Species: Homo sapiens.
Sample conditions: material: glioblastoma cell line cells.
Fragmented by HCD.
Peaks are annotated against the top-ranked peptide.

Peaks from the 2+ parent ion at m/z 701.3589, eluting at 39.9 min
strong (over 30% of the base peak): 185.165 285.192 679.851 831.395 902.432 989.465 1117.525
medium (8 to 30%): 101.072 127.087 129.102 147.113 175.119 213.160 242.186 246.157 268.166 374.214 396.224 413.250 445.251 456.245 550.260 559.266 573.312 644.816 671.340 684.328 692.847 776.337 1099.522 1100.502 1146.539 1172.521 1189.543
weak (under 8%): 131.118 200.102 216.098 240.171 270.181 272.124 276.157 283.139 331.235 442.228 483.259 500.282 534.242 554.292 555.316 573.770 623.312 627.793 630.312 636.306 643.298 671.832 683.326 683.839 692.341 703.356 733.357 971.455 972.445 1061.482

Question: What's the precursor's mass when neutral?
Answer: It comes to 1400.703 Da, via (m/z − 1.00728) × 2.

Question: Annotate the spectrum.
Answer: 175.12 [y_1 +R], 246.16 [y_2 +A], 374.21 [y_3 +Q], 445.25 [y_4 +A], 573.31 [y_5 +Q], 831.40 [y_7 +EE], 902.43 [y_8 +A], 989.47 [y_9 +S], 1117.53 [y_10 +Q], 559.27 [y_10 2+], 623.31 [y_11 2+ +K], 285.19 [b_2 +[Carbamyl]-LK], 413.25 [b_3 +Q], 500.28 [b_4 +S], 971.46 [y_9-H2O], 972.45 [y_9-NH3], 1099.52 [y_10-H2O], 1100.50 [y_10-NH3], 550.26 [y_10-H2O 2+], 268.17 [b_2-NH3], 396.22 [b_3-NH3], 483.26 [b_4-NH3], 554.29 [b_5-NH3], 129.10 [a_1], 692.85 [precursor-NH3 2+], 200.10 [int. QA], 216.10 [int. QS], 101.07 [imm Q]

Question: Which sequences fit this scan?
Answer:
#1 [Carbamyl]-LKQSAEEQAQAR (very high)

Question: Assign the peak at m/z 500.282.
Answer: The ion b_4 accounts for m/z 500.282: the first 4 residues (LKQS), charge 1+.